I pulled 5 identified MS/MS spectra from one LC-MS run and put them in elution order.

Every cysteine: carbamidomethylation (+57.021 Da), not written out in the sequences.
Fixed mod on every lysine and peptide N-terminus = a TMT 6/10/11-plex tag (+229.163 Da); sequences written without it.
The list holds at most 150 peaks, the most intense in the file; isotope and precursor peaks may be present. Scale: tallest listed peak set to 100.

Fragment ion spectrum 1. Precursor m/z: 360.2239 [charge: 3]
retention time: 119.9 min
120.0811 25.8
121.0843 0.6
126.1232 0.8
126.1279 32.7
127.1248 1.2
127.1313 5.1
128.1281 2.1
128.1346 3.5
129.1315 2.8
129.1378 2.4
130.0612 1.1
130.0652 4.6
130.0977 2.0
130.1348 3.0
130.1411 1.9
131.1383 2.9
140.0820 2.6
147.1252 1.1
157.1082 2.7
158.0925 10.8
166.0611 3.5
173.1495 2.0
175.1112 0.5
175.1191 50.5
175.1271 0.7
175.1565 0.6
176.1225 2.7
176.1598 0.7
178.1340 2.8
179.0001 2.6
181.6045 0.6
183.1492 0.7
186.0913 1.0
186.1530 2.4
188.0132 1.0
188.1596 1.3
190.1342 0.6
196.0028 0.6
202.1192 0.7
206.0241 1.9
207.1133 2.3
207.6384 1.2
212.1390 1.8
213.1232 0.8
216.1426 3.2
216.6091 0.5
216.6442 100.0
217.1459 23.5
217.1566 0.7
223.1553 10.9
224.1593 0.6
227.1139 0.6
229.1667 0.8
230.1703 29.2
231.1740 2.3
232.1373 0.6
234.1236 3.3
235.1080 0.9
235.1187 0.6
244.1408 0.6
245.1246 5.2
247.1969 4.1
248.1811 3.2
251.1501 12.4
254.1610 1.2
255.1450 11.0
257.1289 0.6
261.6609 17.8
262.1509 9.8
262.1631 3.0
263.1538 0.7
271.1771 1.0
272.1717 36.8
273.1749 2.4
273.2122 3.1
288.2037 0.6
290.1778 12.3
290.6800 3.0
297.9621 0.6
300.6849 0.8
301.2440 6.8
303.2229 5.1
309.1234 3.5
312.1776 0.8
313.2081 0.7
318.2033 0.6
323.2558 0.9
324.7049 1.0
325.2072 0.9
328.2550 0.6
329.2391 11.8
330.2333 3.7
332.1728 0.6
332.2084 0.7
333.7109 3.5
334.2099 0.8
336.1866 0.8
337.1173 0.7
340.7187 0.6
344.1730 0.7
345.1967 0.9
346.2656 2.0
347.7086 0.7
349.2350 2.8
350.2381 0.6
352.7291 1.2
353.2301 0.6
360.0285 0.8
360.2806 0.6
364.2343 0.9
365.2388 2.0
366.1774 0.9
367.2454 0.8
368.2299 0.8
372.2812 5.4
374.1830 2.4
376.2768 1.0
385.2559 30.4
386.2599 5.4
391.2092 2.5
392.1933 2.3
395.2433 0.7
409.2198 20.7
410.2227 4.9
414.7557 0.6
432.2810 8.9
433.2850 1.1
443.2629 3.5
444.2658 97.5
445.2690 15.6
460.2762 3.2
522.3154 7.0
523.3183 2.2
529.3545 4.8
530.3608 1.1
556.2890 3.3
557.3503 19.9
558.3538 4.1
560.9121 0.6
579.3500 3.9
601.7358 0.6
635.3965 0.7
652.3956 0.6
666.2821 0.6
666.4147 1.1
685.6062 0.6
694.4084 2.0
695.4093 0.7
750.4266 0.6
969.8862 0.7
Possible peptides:
- VDLHLPR (confident, 99%)
PTMs: only the fixed ones
Chemical formula: C46[13C]4H84N13[15N]O12
Error: +0.1 ppm
Explained intensity: 57%
Bond coverage: 6 of 6
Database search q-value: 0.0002
Residues the ladder does not order: none
Annotation: 126.1232 = reporter, 126.1279 = reporter, 127.1248 = reporter, 127.1313 = reporter, 128.1281 = reporter, 128.1346 = reporter, 129.1315 = reporter, 129.1378 = reporter, 130.1348 = reporter, 130.1411 = reporter, 131.1383 = reporter, 157.1082 = y1-H2O, 158.0925 = y1-NH3, 175.1191 = y1, 176.1225 = y1 iso1, 223.1553 = internal-LH-CO, 224.1593 = internal-LH-CO iso1, 230.1703 = cleaved tag, 231.1740 = cleaved tag iso1, 251.1501 = internal-LH, 254.1610 = y2-H2O, 255.1450 = y2-NH3, 261.6609 = y4++, 262.1631 = y4++ iso1, 272.1717 = y2, 273.1749 = y2 iso1, 301.2440 = a1, 318.2033 = y5++, 329.2391 = b1, 347.7086 = b4++, 364.2343 = internal-LHL, 366.1774 = internal-DLH, 367.2454 = y3-H2O, 368.2299 = y3-NH3, 385.2559 = y3, 386.2599 = y3 iso1, 395.2433 = b5-H2O++, 444.2658 = b2, 445.2690 = b2 iso1, 522.3154 = y4, 523.3183 = y4 iso1, 529.3545 = a3, 530.3608 = a3 iso1, 557.3503 = b3, 558.3538 = b3 iso1, 635.3965 = y5, 666.4147 = a4, 694.4084 = b4, 695.4093 = b4 iso1, 750.4266 = y6

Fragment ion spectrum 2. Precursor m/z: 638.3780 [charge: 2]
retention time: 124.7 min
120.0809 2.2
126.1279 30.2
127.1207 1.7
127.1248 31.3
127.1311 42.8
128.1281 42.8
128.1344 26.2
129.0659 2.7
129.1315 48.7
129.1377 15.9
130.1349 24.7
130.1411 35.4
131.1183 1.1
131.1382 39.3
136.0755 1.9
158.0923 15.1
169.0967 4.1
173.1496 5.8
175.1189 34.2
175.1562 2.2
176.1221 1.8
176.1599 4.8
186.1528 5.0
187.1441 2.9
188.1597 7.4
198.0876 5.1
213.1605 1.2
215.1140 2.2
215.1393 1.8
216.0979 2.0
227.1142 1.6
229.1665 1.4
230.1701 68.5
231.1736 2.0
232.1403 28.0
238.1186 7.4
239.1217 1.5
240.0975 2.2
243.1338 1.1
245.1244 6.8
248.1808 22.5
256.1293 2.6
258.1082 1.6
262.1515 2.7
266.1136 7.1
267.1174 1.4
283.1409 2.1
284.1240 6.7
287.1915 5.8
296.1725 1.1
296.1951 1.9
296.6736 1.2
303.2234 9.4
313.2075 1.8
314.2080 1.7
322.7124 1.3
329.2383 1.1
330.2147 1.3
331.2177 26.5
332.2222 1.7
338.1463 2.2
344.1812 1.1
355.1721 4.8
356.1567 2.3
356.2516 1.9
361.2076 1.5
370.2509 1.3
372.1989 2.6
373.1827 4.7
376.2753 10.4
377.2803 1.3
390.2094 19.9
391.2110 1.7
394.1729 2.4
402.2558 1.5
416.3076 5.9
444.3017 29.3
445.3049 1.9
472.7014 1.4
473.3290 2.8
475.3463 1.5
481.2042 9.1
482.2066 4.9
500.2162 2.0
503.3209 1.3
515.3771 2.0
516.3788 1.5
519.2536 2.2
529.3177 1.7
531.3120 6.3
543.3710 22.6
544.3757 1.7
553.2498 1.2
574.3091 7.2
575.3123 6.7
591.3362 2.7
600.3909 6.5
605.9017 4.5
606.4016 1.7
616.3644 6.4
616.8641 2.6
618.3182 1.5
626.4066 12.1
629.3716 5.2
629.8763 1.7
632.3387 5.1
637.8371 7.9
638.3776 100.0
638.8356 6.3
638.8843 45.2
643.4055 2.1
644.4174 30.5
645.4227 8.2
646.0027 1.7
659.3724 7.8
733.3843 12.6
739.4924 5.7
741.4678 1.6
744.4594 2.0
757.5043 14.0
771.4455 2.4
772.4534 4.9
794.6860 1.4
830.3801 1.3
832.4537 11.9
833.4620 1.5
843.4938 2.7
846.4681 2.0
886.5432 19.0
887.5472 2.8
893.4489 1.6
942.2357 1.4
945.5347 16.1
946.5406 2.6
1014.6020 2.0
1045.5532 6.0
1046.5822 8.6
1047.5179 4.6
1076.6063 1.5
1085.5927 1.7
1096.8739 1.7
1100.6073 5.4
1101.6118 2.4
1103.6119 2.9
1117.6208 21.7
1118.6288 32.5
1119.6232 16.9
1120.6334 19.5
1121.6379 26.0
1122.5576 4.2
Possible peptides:
- TLVTLEQSR (confident, 99%)
PTMs: only the fixed ones
Chemical formula: C52[13C]4H99N14[15N]O18
Error: +1.4 ppm
Explained intensity: 68%
Bond coverage: 8 of 8
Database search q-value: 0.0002
Residues the ladder does not order: none
Annotation: 126.1279 = reporter, 127.1207 = reporter, 127.1248 = reporter, 127.1311 = reporter, 128.1281 = reporter, 128.1344 = reporter, 129.1315 = reporter, 129.1377 = reporter, 130.1349 = reporter, 130.1411 = reporter, 131.1382 = reporter, 158.0923 = y1-NH3, 175.1189 = y1, 176.1221 = y1 iso1, 187.1441 = internal-TL-CO, 198.0876 = internal-QS-H2O, 213.1605 = internal-LV, 215.1393 = internal-TL, 216.0979 = internal-QS, 230.1701 = cleaved tag, 231.1736 = cleaved tag iso1, 240.0975 = internal-EQ-H2O, 243.1338 = internal-LE, 245.1244 = y2-NH3, 258.1082 = internal-EQ, 262.1515 = y2, 296.1951 = internal-LVT-H2O, 303.2234 = a1, 314.2080 = internal-LVT, 331.2177 = b1, 332.2222 = b1 iso1, 344.1812 = internal-TLE, 372.1989 = y3-H2O, 373.1827 = y3-NH3, 390.2094 = y3, 391.2110 = y3 iso1, 416.3076 = a2, 444.3017 = b2, 445.3049 = b2 iso1, 515.3771 = a3, 519.2536 = y4, 543.3710 = b3, 544.3757 = b3 iso1, 626.4066 = b4-H2O, 629.3716 = precursor-H2O++, 629.8763 = precursor-H2O++ iso1, 632.3387 = y5, 638.3776 = precursor++, 638.8843 = precursor++ iso1, 644.4174 = b4, 645.4227 = b4 iso1, 733.3843 = y6, 739.4924 = b5-H2O, 757.5043 = b5, 832.4537 = y7, 833.4620 = y7 iso1, 886.5432 = b6, 887.5472 = b6 iso1, 945.5347 = y8, 946.5406 = y8 iso1, 1014.6020 = b7

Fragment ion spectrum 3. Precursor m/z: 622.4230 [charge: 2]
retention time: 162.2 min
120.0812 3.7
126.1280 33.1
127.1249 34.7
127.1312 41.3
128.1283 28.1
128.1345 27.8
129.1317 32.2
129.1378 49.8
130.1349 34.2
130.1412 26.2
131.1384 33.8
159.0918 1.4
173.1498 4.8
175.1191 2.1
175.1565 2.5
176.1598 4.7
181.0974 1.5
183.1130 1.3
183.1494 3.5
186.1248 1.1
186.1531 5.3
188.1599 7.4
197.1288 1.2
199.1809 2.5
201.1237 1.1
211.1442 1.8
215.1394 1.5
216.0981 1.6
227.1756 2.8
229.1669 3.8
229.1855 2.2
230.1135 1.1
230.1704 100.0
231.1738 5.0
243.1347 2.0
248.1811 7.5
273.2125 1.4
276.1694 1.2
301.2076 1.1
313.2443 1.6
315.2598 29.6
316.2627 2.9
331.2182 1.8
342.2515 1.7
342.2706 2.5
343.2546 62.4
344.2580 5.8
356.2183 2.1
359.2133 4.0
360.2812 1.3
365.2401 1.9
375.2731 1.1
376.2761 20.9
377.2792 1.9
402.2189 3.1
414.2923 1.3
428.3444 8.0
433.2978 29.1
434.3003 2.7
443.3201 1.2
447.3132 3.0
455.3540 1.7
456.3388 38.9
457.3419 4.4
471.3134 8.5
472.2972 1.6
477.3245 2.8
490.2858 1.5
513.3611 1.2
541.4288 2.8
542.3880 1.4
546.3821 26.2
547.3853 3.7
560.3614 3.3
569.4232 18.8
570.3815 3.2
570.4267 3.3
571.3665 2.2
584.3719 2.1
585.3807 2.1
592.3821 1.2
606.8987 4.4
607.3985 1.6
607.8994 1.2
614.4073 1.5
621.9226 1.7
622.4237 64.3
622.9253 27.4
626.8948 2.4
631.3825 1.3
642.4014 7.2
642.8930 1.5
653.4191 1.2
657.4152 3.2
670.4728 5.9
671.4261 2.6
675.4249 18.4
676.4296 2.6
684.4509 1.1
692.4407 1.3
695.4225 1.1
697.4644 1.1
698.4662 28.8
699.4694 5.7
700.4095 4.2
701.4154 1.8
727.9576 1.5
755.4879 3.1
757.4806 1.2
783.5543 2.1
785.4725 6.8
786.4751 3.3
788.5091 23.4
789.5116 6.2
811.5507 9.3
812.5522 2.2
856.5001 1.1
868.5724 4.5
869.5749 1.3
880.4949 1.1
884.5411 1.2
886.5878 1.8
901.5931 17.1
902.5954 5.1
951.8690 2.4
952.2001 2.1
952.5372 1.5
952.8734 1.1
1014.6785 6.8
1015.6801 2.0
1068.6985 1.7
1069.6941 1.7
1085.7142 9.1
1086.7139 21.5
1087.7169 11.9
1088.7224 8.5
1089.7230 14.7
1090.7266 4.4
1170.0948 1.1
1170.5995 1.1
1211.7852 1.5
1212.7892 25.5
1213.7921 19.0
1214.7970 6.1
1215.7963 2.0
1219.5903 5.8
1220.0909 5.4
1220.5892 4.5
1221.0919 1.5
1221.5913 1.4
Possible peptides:
- LILELGK (confident, 99%)
PTMs: only the fixed ones
Chemical formula: C53[13C]8H108N10[15N]2O14
Error: -0.2 ppm
Explained intensity: 73%
Bond coverage: 6 of 6
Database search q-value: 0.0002
Residues the ladder does not order: none
Annotation: 126.1280 = reporter, 127.1249 = reporter, 127.1312 = reporter, 128.1283 = reporter, 128.1345 = reporter, 129.1317 = reporter, 129.1378 = reporter, 130.1349 = reporter, 130.1412 = reporter, 131.1384 = reporter, 199.1809 = internal-IL-CO, 215.1394 = internal-LE-CO, 227.1756 = internal-IL, 230.1704 = cleaved tag, 231.1738 = cleaved tag iso1, 243.1347 = internal-LE, 315.2598 = a1, 316.2627 = a1 iso1, 343.2546 = b1, 344.2580 = b1 iso1, 356.2183 = internal-ILE, 376.2761 = y1, 377.2792 = y1 iso1, 428.3444 = a2, 433.2978 = y2, 434.3003 = y2 iso1, 456.3388 = b2, 457.3419 = b2 iso1, 541.4288 = a3, 546.3821 = y3, 547.3853 = y3 iso1, 569.4232 = b3, 570.4267 = b3 iso1, 622.4237 = precursor++, 622.9253 = precursor++ iso1, 657.4152 = y4-H2O, 670.4728 = a4, 675.4249 = y4, 676.4296 = y4 iso1, 698.4662 = b4, 699.4694 = b4 iso1, 783.5543 = a5, 788.5091 = y5, 789.5116 = y5 iso1, 811.5507 = b5, 812.5522 = b5 iso1, 868.5724 = b6, 869.5749 = b6 iso1, 901.5931 = y6, 902.5954 = y6 iso1

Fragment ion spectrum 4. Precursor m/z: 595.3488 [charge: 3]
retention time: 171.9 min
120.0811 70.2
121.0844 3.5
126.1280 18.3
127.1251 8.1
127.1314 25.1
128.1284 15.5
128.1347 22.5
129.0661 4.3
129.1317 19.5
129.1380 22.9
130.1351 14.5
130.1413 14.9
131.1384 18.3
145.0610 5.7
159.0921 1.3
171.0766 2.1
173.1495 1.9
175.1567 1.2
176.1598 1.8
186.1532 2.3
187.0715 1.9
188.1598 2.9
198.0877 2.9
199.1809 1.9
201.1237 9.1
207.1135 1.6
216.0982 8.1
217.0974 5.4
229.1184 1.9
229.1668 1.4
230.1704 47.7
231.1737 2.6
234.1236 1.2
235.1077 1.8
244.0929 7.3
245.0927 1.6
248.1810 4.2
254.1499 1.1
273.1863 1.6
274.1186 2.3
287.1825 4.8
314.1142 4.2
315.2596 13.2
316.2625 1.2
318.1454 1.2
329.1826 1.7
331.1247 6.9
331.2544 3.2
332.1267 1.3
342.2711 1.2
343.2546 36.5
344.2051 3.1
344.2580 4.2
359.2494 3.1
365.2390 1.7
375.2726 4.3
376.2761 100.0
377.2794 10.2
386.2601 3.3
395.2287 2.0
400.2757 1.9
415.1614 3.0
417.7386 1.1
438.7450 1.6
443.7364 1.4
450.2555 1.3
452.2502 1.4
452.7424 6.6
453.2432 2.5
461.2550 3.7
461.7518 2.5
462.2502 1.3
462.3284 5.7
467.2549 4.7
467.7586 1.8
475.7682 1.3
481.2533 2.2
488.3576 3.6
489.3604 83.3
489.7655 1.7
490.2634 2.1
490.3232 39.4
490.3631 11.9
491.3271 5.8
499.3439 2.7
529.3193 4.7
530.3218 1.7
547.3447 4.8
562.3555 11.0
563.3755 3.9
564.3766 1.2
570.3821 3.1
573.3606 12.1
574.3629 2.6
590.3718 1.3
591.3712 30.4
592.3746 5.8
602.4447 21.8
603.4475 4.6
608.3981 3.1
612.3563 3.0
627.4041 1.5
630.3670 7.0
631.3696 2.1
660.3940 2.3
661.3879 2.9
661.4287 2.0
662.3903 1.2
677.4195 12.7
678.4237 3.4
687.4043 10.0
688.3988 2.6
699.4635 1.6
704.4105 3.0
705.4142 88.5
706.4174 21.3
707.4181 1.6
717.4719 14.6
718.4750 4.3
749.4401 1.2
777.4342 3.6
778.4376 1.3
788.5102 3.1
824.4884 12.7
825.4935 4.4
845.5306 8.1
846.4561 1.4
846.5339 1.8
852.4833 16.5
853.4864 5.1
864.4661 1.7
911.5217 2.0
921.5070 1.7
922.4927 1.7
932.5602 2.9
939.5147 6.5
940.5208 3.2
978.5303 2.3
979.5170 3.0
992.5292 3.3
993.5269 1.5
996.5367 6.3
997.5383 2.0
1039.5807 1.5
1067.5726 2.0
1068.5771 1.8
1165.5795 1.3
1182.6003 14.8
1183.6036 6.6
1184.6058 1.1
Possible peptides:
- LFTNFSGADLLK (confident, 99%)
PTMs: only the fixed ones
Chemical formula: C78[13C]8H136N16[15N]2O22
Error: -2.2 ppm
Explained intensity: 84%
Bond coverage: 11 of 11
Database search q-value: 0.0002
Residues the ladder does not order: none
Annotation: 120.0811 = F immonium, 121.0844 = F immonium iso1, 126.1280 = reporter, 127.1251 = reporter, 127.1314 = reporter, 128.1284 = reporter, 128.1347 = reporter, 129.0661 = internal-GA, 129.1317 = reporter, 129.1380 = reporter, 130.1351 = reporter, 130.1413 = reporter, 131.1384 = reporter, 145.0610 = internal-SG, 187.0715 = internal-AD, 198.0877 = internal-TN-H2O, 201.1237 = internal-DL-CO, 207.1135 = internal-FS-CO, 216.0982 = internal-TN, 217.0974 = internal-FS-H2O, 229.1184 = internal-DL, 230.1704 = cleaved tag, 231.1737 = cleaved tag iso1, 235.1077 = internal-FS, 244.0929 = internal-GAD, 315.2596 = a1, 316.2625 = a1 iso1, 331.1247 = internal-SGAD, 332.1267 = internal-SGAD iso1, 343.2546 = b1, 344.2580 = b1 iso1, 359.2494 = y1-NH3, 376.2761 = y1, 377.2794 = y1 iso1, 462.3284 = a2, 489.3604 = y2, 490.3232 = b2, 491.3271 = b2 iso1, 563.3755 = a3, 564.3766 = a3 iso1, 573.3606 = b3-H2O, 574.3629 = b3-H2O iso1, 591.3712 = b3, 592.3746 = b3 iso1, 602.4447 = y3, 603.4475 = y3 iso1, 677.4195 = a4, 678.4237 = a4 iso1, 687.4043 = b4-H2O, 699.4635 = y4-H2O, 705.4142 = b4, 706.4174 = b4 iso1, 707.4181 = b4 iso2, 717.4719 = y4, 718.4750 = y4 iso1, 788.5102 = y5, 824.4884 = a5, 825.4935 = a5 iso1, 845.5306 = y6, 846.5339 = y6 iso1, 852.4833 = b5, 853.4864 = b5 iso1, 911.5217 = a6, 921.5070 = b6-H2O, 922.4927 = b6-NH3, 932.5602 = y7, 939.5147 = b6, 940.5208 = b6 iso1, 978.5303 = b7-H2O, 979.5170 = b7-NH3, 996.5367 = b7, 997.5383 = b7 iso1, 1039.5807 = a8, 1067.5726 = b8, 1068.5771 = b8 iso1, 1165.5795 = b9-NH3, 1182.6003 = b9, 1183.6036 = b9 iso1, 1184.6058 = b9 iso2

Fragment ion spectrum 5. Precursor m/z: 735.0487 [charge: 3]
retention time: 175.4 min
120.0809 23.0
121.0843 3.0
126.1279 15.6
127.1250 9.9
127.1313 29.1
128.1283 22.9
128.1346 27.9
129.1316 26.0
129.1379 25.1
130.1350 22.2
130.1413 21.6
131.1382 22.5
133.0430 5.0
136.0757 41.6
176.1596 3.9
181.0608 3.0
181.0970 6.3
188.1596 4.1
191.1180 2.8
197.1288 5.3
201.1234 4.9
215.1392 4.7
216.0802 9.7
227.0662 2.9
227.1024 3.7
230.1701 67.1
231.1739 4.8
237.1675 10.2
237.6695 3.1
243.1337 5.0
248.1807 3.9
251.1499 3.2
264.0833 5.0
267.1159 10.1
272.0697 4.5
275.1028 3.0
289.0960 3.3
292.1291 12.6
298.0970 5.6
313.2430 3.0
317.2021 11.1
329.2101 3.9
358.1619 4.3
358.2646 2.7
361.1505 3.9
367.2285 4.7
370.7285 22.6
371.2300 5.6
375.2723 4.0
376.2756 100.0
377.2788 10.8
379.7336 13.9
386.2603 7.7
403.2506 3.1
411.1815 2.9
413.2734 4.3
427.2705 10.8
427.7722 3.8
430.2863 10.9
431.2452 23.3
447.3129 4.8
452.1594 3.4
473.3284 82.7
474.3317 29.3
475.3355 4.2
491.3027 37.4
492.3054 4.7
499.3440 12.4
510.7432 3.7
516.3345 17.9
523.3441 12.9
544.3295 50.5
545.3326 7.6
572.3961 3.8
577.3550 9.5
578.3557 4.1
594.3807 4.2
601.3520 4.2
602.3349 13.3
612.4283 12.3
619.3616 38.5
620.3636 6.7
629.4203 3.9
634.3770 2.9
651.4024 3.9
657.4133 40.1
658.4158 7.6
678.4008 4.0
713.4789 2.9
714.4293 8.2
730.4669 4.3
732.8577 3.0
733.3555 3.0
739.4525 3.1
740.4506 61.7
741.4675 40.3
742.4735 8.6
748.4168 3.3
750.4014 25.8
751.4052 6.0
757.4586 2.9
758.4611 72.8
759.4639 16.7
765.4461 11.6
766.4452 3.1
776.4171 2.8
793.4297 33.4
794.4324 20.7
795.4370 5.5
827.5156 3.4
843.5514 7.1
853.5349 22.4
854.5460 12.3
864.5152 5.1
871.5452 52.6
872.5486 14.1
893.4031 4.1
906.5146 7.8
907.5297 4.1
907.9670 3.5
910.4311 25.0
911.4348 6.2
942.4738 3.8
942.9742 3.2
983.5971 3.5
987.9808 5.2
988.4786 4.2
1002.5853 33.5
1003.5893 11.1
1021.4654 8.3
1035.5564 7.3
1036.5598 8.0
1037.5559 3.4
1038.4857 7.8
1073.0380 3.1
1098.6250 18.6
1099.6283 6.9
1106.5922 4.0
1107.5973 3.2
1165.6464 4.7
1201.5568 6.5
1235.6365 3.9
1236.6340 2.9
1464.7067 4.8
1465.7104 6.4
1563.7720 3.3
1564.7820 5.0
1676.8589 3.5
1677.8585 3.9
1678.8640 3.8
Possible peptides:
- SNILTLMYQCMQDK (confident, 99%)
PTMs: only the fixed ones
Chemical formula: C89[13C]8H161N21[15N]2O28S3
Error: -0.5 ppm
Explained intensity: 62%
Bond coverage: 13 of 13
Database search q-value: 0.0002
Residues the ladder does not order: none
Annotation: 126.1279 = reporter, 127.1250 = reporter, 127.1313 = reporter, 128.1283 = reporter, 128.1346 = reporter, 129.1316 = reporter, 129.1379 = reporter, 130.1350 = reporter, 130.1413 = reporter, 131.1382 = reporter, 133.0430 = C(cam) immonium, 136.0757 = Y immonium, 197.1288 = internal-LT-H2O, 215.1392 = internal-LT, 230.1701 = cleaved tag, 231.1739 = cleaved tag iso1, 289.0960 = internal-QC, 292.1291 = internal-YQ, 317.2021 = b1, 358.2646 = y1-H2O, 376.2756 = y1, 377.2788 = y1 iso1, 403.2506 = a2, 431.2452 = b2, 452.1594 = internal-YQC, 491.3027 = y2, 492.3054 = y2 iso1, 510.7432 = y6-H2O++, 516.3345 = a3, 544.3295 = b3, 545.3326 = b3 iso1, 601.3520 = y3-H2O, 602.3349 = y3-NH3, 619.3616 = y3, 620.3636 = y3 iso1, 629.4203 = a4, 657.4133 = b4, 658.4158 = b4 iso1, 730.4669 = a5, 740.4506 = b5-H2O, 750.4014 = y4, 751.4052 = y4 iso1, 758.4611 = b5, 759.4639 = b5 iso1, 843.5514 = a6, 853.5349 = b6-H2O, 854.5460 = b6-H2O iso1, 871.5452 = b6, 872.5486 = b6 iso1, 893.4031 = y5-NH3, 910.4311 = y5, 911.4348 = y5 iso1, 1002.5853 = b7, 1003.5893 = b7 iso1, 1021.4654 = y6-NH3, 1038.4857 = y6, 1165.6464 = b8, 1201.5568 = y7
Probably mixed in: SLFTDLEAENDVLHCVAFAVPK [z=4] - 430.2863 = b2, 473.3284 = y2, 572.3961 = y3, 577.3550 = b3, 678.4008 = b4, 793.4297 = b5, 906.5146 = b6, 1035.5564 = b7, 1106.5922 = b8, 1235.6365 = b9, 1464.7067 = b11, 1563.7720 = b12, 1676.8589 = b13

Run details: The sample was sourced from Homo sapiens. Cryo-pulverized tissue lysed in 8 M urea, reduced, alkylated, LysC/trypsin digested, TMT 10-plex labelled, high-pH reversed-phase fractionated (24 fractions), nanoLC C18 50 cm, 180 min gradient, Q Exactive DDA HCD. Recorded for this sample: material: lung tissue; clinical group: never-smoker lung adenocarcinoma without EGFR or ALK alteration; extract: tryptic peptides, high-pH reversed-phase fraction, global proteome; fraction: 1. Peptides were produced with trypsin as the protease. How were the spectra acquired? On Q Exactive, using HCD.